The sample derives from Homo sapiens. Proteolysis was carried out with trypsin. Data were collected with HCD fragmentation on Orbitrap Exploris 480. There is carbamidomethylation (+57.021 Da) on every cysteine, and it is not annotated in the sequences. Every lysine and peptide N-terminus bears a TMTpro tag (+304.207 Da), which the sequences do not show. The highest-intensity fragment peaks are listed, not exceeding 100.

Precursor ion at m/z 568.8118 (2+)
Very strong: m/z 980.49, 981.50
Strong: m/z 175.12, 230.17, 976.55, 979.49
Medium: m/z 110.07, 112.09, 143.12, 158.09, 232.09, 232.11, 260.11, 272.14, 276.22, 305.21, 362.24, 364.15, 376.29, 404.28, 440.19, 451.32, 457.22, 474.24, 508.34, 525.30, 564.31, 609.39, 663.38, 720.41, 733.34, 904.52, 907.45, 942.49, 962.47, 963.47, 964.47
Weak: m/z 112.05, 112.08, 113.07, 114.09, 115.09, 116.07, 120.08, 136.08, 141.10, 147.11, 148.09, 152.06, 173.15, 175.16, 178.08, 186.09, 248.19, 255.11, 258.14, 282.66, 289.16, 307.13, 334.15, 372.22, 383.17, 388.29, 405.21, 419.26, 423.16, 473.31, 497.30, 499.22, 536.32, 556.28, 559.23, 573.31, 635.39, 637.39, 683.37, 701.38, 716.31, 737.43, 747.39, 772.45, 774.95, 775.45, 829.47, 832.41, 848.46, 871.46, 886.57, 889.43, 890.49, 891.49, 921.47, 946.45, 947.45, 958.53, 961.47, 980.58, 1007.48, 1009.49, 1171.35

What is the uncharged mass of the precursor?
1135.609 Da, calculated as (m/z − 1.00728) × 2.

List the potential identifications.
1) VCVGQNR [99%]

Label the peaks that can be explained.
imm R-NH3 at 112.09 | y1-NH3 at 158.09 | y1 at 175.12 | y2-NH3 at 272.14 | y2 at 289.16 | cleaved tag at 305.21 | a1 at 376.29 | b1 at 404.28 | y4-NH3 at 457.22 | y4 at 474.24 | a2 at 536.32 | y5-NH3 at 556.28 | b2 at 564.31 | y5 at 573.31 | a3 at 635.39 | b3 at 663.38 | y6-NH3 at 716.31 | b4 at 720.41 | y6 at 733.34 | b5 at 848.46

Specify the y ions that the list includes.
y1, y2, y4, y5 and y6.

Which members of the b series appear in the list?
b1, b2, b3, b4 and b5.

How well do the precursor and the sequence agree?
The calculated m/z is 568.8119, so the error is -0.2 ppm.